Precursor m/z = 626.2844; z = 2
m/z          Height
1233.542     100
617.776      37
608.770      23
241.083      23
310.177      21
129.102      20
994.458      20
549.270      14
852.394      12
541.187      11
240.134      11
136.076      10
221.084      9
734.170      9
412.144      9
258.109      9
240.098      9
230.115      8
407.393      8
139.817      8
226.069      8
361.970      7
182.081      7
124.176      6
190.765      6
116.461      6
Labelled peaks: y1 +Y at 182.081, y2 +K at 310.177, y8 at 994.458, b2 +QE at 258.109, y4-NH3 at 549.270, b2-H2O at 240.098, b2-NH3 at 241.083, b5-NH3 at 541.187, a2 at 230.115, prec-NH3 2+ at 617.776, immonium Y at 136.076
Best hit: QEENGQQQKY
Confidence in the match: 90%
Theoretical neutral mass: 1250.5527 Da
Mass error: +1.2 ppm
Matched intensity: 41%
Organism: Homo sapiens

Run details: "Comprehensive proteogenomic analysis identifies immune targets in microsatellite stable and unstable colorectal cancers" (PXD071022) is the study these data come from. Species: Homo sapiens. The sample: material: primary tumor tissue (sigmoid colon); clinical group: colon adenocarcinoma; extract: HLA class I peptides (W6/32 immunoprecipitation). The peptides went into the measurement without being digested by a protease. Acquisition was done on Orbitrap Ascend.